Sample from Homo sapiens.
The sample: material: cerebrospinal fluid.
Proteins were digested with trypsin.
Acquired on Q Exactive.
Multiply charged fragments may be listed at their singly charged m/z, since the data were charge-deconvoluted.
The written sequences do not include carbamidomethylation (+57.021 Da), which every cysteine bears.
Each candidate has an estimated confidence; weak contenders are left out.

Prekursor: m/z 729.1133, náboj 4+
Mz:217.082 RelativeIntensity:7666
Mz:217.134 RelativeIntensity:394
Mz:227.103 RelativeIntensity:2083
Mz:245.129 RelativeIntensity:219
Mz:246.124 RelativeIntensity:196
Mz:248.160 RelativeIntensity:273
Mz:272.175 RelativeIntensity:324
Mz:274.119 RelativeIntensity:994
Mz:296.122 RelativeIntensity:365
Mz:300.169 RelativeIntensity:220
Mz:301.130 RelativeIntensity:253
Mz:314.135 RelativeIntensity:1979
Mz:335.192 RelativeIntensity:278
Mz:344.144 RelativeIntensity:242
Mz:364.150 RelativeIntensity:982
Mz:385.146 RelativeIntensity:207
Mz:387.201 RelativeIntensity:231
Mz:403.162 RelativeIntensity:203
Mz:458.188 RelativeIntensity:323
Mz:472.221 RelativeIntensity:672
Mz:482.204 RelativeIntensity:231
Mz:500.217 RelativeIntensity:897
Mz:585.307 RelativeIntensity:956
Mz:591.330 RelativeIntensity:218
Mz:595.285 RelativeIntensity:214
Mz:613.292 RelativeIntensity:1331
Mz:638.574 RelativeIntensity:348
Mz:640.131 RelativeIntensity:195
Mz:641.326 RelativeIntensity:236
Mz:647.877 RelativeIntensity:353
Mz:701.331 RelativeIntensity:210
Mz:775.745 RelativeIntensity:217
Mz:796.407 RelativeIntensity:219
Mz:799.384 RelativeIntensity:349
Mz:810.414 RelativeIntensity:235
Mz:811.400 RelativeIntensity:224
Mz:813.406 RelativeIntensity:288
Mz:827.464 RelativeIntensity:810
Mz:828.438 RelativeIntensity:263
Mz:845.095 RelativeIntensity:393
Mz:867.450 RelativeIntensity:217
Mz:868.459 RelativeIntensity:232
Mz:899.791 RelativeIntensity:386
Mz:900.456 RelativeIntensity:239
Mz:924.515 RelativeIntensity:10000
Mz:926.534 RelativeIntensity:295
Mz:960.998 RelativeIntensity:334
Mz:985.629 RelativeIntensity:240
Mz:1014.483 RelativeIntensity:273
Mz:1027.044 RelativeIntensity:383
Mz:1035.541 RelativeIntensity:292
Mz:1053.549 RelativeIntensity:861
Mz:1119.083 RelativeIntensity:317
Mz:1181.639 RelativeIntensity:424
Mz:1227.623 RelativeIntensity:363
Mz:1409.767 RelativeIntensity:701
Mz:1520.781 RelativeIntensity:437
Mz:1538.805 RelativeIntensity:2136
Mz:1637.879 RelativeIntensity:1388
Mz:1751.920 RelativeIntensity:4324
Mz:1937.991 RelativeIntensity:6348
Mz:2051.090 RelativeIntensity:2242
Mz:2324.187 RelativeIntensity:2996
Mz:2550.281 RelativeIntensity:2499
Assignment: SEFPESWLWNVEDLKEPPKN[Ammonia-loss]GISTK, 0.70
Measured neutral mass: 2912.424 Da
Assigned peaks:
Mz:217.082 RelativeIntensity:7666 ion:b2
Mz:217.134 RelativeIntensity:394 ion:internal FP-CO
Mz:227.103 RelativeIntensity:2083 ion:internal PE
Mz:245.129 RelativeIntensity:219 ion:internal FP
Mz:246.124 RelativeIntensity:196 ion:internal SW-CO
Mz:248.160 RelativeIntensity:273 ion:y2
Mz:272.175 RelativeIntensity:324 ion:internal WL-CO
Mz:274.119 RelativeIntensity:994 ion:internal SW
Mz:296.122 RelativeIntensity:365 ion:internal PES-H2O
Mz:300.169 RelativeIntensity:220 ion:internal WL
Mz:301.130 RelativeIntensity:253 ion:internal WN
Mz:314.135 RelativeIntensity:1979 ion:internal PES
Mz:335.192 RelativeIntensity:278 ion:y3
Mz:344.144 RelativeIntensity:242 ion:internal VED
Mz:364.150 RelativeIntensity:982 ion:b3
Mz:385.146 RelativeIntensity:207 ion:unknown
Mz:387.201 RelativeIntensity:231 ion:internal SWL
Mz:403.162 RelativeIntensity:203 ion:internal ESW
Mz:458.188 RelativeIntensity:323 ion:internal NVED
Mz:472.221 RelativeIntensity:672 ion:unknown
Mz:482.204 RelativeIntensity:231 ion:unknown
Mz:500.217 RelativeIntensity:897 ion:internal PESW
Mz:585.307 RelativeIntensity:956 ion:unknown
Mz:591.330 RelativeIntensity:218 ion:y11++
Mz:595.285 RelativeIntensity:214 ion:unknown
Mz:613.292 RelativeIntensity:1331 ion:unknown
Mz:638.574 RelativeIntensity:348 ion:unknown
Mz:640.131 RelativeIntensity:195 ion:unknown
Mz:641.326 RelativeIntensity:236 ion:unknown
Mz:647.877 RelativeIntensity:353 ion:y12++
Mz:701.331 RelativeIntensity:210 ion:unknown
Mz:775.745 RelativeIntensity:217 ion:unknown
Mz:796.407 RelativeIntensity:219 ion:unknown
Mz:799.384 RelativeIntensity:349 ion:unknown
Mz:810.414 RelativeIntensity:235 ion:unknown
Mz:811.400 RelativeIntensity:224 ion:unknown
Mz:813.406 RelativeIntensity:288 ion:unknown
Mz:827.464 RelativeIntensity:810 ion:y8
Mz:828.438 RelativeIntensity:263 ion:unknown
Mz:845.095 RelativeIntensity:393 ion:unknown
Mz:867.450 RelativeIntensity:217 ion:y16-H2O++
Mz:868.459 RelativeIntensity:232 ion:unknown
Mz:899.791 RelativeIntensity:386 ion:y23+++
Mz:900.456 RelativeIntensity:239 ion:unknown
Mz:924.515 RelativeIntensity:10000 ion:y9
Mz:926.534 RelativeIntensity:295 ion:unknown
Mz:960.998 RelativeIntensity:334 ion:y17-NH3++
Mz:985.629 RelativeIntensity:240 ion:unknown
Mz:1014.483 RelativeIntensity:273 ion:unknown
Mz:1027.044 RelativeIntensity:383 ion:unknown
Mz:1035.541 RelativeIntensity:292 ion:y10-H2O
Mz:1053.549 RelativeIntensity:861 ion:y10
Mz:1119.083 RelativeIntensity:317 ion:y19++
Mz:1181.639 RelativeIntensity:424 ion:y11
Mz:1227.623 RelativeIntensity:363 ion:unknown
Mz:1409.767 RelativeIntensity:701 ion:y13
Mz:1520.781 RelativeIntensity:437 ion:y14-H2O
Mz:1538.805 RelativeIntensity:2136 ion:y14
Mz:1637.879 RelativeIntensity:1388 ion:y15
Mz:1751.920 RelativeIntensity:4324 ion:y16
Mz:1937.991 RelativeIntensity:6348 ion:y17
Mz:2051.090 RelativeIntensity:2242 ion:y18
Mz:2324.187 RelativeIntensity:2996 ion:y20
Mz:2550.281 RelativeIntensity:2499 ion:y22